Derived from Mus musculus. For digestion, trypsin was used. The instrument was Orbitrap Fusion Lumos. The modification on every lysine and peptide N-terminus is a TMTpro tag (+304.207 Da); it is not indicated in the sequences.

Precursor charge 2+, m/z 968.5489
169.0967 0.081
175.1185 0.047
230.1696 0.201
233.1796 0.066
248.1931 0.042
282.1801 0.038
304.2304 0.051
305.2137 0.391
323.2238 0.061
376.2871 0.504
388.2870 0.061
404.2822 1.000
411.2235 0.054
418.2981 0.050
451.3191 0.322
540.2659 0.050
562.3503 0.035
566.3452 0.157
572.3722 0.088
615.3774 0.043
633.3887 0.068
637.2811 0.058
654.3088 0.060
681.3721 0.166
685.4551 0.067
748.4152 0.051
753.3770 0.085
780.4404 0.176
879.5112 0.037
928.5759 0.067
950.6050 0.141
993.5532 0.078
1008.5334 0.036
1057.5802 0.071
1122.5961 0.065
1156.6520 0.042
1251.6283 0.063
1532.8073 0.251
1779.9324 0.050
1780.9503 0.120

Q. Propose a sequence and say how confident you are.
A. VPAIEENVVDDK
Reliability: confident
Competing matches: none in contention

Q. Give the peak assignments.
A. 404.2822 [b1] | 376.2871 [a1] | 305.2137 [intact tag] | 451.3191 [y1] | 1532.8073 [y11] | 780.4404 [y4] | 681.3721 [y3] | 566.3452 [y2] | 572.3722 [b3] | 169.0967 [int PA] | 993.5532 [y6] | 1057.5802 [b7] | 685.4551 [b4] | 1122.5961 [y7] | 1251.6283 [y8] | 654.3088 [int PAIEEN] | 411.2235 [int PAIE] | 540.2659 [int PAIEE] | 1156.6520 [b8] | 282.1801 [int PAI] | 879.5112 [y5]